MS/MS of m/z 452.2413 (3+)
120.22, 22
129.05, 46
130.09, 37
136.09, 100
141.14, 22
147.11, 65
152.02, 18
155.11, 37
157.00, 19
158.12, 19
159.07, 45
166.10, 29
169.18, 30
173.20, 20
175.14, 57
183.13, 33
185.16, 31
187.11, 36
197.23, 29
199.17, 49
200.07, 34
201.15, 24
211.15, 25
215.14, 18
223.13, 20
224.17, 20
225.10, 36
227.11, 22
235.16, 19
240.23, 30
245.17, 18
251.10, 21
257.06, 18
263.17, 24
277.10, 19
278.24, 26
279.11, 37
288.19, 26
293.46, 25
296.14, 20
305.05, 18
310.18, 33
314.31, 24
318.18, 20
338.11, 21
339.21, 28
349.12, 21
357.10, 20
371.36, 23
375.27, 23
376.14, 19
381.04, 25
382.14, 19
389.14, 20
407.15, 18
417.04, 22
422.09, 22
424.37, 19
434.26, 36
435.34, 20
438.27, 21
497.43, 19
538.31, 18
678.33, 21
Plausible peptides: none found

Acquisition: Biological source: Mus musculus. These spectra were measured on Orbitrap Fusion Lumos. Low-resolution MS/MS; allow 0.5 m/z on fragment masses.